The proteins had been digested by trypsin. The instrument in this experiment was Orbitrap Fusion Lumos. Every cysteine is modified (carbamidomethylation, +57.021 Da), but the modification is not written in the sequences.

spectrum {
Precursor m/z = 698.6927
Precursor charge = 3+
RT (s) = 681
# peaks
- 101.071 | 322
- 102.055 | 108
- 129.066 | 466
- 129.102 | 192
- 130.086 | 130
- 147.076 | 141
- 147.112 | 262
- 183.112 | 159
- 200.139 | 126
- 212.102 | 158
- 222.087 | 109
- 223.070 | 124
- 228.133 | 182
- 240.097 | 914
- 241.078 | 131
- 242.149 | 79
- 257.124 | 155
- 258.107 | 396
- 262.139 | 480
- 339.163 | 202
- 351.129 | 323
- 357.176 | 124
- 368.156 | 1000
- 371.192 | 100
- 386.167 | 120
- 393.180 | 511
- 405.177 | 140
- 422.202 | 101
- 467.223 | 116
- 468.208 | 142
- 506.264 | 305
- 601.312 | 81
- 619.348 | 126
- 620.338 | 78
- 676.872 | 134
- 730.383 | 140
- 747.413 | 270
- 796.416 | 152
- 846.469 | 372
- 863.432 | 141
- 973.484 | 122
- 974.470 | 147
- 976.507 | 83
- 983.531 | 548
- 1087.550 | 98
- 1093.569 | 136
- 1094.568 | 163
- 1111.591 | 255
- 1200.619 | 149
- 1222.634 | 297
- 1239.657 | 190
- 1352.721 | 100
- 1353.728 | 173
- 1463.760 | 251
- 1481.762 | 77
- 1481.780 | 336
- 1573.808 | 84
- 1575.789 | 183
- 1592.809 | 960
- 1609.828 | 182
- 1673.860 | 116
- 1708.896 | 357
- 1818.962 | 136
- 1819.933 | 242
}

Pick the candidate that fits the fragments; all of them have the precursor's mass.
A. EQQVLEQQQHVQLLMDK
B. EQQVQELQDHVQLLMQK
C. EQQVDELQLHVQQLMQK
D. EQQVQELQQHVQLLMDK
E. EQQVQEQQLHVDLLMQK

D fits best.

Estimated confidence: secure, 99%
Peak labels:
- Q immonium, 101.071
- a1, 102.055
- y1-H2O, 129.102
- y1-NH3, 130.086
- y1, 147.112
- internal QV-CO, 200.139
- internal QV, 228.133
- b2-H2O, 240.097
- b2-NH3, 241.078
- internal LQ, 242.149
- internal QQ, 257.124
- b2, 258.107
- y2, 262.139
- internal VQE-H2O, 339.163
- internal VQE, 357.176
- b3-H2O, 368.156
- internal QEL, 371.192
- b3, 386.167
- y3, 393.180
- b4-H2O, 467.223
- b4-NH3, 468.208
- y4, 506.264
- y5, 619.348
- y10(2+), 620.338
- y11(2+), 676.872
- y6-NH3, 730.383
- y6, 747.413
- y13-H2O(2+), 796.416
- y7, 846.469
- b16(2+), 974.470
- y8, 983.531
- y9-H2O, 1093.569
- y9-NH3, 1094.568
- y9, 1111.591
- y10-NH3, 1222.634
- y10, 1239.657
- y11, 1352.721
- y12-H2O, 1463.760
- y12, 1481.780
- y13-NH3, 1592.809
- y13, 1609.828
- y14, 1708.896
- y15-H2O, 1818.962
- y15-NH3, 1819.933